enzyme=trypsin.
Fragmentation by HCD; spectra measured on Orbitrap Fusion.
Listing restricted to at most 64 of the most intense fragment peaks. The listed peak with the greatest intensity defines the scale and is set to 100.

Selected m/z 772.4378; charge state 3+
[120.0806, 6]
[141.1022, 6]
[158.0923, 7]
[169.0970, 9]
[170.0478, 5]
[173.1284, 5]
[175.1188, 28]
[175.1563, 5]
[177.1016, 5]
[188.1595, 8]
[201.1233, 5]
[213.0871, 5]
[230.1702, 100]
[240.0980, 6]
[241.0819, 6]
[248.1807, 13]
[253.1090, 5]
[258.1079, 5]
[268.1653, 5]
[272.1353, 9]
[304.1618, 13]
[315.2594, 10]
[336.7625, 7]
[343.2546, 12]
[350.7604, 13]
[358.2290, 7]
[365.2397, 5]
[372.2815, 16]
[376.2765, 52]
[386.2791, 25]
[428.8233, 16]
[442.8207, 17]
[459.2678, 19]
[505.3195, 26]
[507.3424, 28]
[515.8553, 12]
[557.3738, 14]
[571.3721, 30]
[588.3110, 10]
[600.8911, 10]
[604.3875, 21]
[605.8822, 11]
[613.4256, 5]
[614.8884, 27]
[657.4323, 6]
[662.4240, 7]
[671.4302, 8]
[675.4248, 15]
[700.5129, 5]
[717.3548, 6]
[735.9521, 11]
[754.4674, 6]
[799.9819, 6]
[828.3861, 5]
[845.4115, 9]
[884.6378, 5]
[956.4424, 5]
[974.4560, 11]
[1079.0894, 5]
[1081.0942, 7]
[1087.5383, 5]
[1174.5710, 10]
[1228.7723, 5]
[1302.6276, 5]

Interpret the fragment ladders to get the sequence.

The precursor ion at m/z 772.4378 carries charge 3+, so its neutral mass is 2314.292 Da.

y-ion ladder, read starting at the C-terminus, from H2O plus a proton (19.018):
y1 175.1188: +156.1010 = R
y? 459.2678: +284.1490 = possibly Q + R (order not shown)
y? 588.3110: +129.0432 = E
y? 717.3548: +129.0438 = E
y? 845.4115: +128.0567 = Q
y? 974.4560: +129.0445 = E
y? 1087.5383: +113.0823 = L/I
y? 1174.5710: +87.0327 = S
y? 1302.6276: +128.0566 = Q
Spacing between the final y ion and MH+: 1012.67 = a stretch that the mass alone does not identify

b series (read from the N-terminus; start 1.007, a proton):
b1 343.2546: +342.2473 = L/I with the terminal +229.16
b2 700.5129: +357.2583 = K(+229.16)
b4 884.6378: +184.1249 = possibly A + L/I (order not shown)
b? 1228.7723: +344.1345 = a stretch that the mass alone does not identify

Between the cleavages of b 884.6378 and y 1302.6276, by the precursor mass: 129.04 = E

What the steps support is (tmt)-LK(tmt)(184.1249 Da)EQSLEQEE(284.1490 Da)R; they leave the rest open. L = Leu or Ile.

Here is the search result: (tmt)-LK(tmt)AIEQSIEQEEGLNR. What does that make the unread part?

AI accounts for the 184.1249 gap (calc. 184.121).
GLN accounts for the 284.1490 gap (calc. 284.148).
The peptide's calculated mass is 2314.290 Da.

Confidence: firm
Annotated peaks:
158.0923,y1-17
173.1284,internal-SI-28
175.1188,y1
201.1233,internal-SI
230.1702,tag ion
240.0980,internal-EQ-18
258.1079,internal-EQ
272.1353,y2-17
315.2594,a1
343.2546,b1
350.7604,b2^2
386.2791,b3^2
442.8207,b4^2
459.2678,y4
507.3424,b5^2
571.3721,b6^2
588.3110,y5
605.8822,b7-18^2
614.8884,b7^2
662.4240,b8-18^2
671.4302,b8^2
700.5129,b2
717.3548,y6
735.9521,b9^2
799.9819,b10^2
828.3861,y7-17
845.4115,y7
884.6378,b4
956.4424,y8-18
974.4560,y8
1087.5383,y9
1174.5710,y10
1228.7723,b7
1302.6276,y11